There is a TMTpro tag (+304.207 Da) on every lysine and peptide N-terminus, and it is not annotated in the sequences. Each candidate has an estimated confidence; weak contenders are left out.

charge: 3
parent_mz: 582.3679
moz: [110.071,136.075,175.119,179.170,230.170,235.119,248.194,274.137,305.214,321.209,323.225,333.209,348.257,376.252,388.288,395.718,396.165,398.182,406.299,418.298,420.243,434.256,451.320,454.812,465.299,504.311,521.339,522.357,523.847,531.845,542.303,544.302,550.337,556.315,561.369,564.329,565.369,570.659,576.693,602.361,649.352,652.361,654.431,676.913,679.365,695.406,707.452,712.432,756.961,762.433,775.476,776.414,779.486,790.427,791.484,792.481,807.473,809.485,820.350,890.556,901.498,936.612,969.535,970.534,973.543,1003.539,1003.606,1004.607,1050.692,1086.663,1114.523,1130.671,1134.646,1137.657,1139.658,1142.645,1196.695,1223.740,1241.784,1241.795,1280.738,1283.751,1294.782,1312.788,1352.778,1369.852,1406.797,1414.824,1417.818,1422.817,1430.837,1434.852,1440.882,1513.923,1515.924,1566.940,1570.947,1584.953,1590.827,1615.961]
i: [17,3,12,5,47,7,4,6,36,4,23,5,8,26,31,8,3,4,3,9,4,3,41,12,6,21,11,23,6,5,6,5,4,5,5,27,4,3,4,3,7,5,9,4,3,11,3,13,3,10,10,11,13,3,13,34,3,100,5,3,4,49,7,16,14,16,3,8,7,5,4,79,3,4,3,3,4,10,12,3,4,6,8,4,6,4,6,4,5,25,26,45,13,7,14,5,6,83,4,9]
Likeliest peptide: AQKPW[Trp->Kynurenin]AK
Confidence: 0.90
Mods: oxidation to kynurenine on W5; Chemical formula: C62[13C]21H136N14[15N]6O19; Bond coverage: 6 of 6; Neutral mass: 1744.082 Da; Stretches of unproven order: none
Annotated peaks: 809.485 = y4, 936.612 = b3, 451.320 = y1, 305.214 = tag ion, 376.252 = b1, 522.357 = y2, 504.311 = b2, 712.432 = y3, 1241.784 = y5, 695.406 = y3-NH3, 1223.740 = b5, 348.257 = a1, 1294.782 = b6, 676.913 = y6-NH3^2, 1369.852 = y6, 576.693 = p-NH3^3

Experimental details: Sample species: Mus musculus. Sample conditions: strain: C57BL/6J; genotype: wild type; mixed in run: ages 6, 15, 24 and 30 months. Proteolysis: trypsin. The data come from Orbitrap Fusion Lumos.